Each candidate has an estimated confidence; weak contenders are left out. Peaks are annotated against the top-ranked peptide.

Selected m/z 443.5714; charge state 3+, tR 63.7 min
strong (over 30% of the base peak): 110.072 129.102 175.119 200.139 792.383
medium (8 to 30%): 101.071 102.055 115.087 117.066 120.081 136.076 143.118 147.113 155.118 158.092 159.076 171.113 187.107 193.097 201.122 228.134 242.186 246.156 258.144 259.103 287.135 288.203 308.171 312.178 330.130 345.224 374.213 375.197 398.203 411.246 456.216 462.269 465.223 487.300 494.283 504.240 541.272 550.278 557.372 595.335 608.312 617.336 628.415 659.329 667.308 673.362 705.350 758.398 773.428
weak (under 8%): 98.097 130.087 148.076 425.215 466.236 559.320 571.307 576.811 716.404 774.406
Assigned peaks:
y1 175.119
y2 312.178
y3 411.246
y5 659.329
y6 758.398
y10++ 608.312
b2 242.186
b5 571.307
y1-NH3 158.092
y4-CH4SO 494.283
y5-CH4SO 595.335
imm H 110.072
Peptide: IKDDVVTM[+15.9949]VHR (0.99)
Modified residues: oxidation on M8
Theoretical neutral mass: 1327.6918 Da
Error: +0.4 ppm
Intensity explained: 21%
Bond coverage: 7 of 10
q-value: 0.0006
Measured neutral mass: 1327.692 Da

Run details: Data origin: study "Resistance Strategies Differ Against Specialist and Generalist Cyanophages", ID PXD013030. Conditions of this sample: organism: Synechococcus; treatment: cyanophage infection. Protein cleavage by trypsin. Fragmentation was carried out by HCD, with Q Exactive as the instrument.